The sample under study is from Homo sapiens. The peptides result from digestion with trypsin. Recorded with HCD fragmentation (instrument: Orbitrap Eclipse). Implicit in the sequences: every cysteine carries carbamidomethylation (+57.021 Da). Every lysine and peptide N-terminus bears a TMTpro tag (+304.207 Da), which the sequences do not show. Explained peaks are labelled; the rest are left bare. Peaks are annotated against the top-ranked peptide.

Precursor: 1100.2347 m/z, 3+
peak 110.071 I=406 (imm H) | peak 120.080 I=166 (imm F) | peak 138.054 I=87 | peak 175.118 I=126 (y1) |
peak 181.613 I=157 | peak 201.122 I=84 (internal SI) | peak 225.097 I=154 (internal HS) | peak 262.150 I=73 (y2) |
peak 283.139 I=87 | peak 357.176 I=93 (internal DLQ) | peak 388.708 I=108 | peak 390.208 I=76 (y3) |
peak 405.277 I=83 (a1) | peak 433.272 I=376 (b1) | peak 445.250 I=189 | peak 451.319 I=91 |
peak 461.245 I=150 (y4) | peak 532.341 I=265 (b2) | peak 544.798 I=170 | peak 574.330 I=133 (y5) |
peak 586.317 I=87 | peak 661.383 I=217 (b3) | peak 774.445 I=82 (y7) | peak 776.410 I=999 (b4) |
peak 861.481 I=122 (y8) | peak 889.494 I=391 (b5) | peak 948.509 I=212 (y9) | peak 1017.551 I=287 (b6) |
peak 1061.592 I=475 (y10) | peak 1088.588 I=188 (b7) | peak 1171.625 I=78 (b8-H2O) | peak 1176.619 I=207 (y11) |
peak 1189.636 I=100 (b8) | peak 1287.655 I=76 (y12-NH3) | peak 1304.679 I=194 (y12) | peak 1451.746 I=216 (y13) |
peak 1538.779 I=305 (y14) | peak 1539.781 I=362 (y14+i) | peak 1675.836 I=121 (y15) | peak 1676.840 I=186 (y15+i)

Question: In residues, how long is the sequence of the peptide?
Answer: It contains 27 residues.

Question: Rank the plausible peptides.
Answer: QVEDLQATFSSIHSFQDLSSSILAQSR [near certain]

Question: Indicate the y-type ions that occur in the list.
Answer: y1, y2, y3, y4, y5, y7, y8, y9, y10, y11, y12, y13, y14 and y15.

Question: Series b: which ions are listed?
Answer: b1, b2, b3, b4, b5, b6, b7 and b8.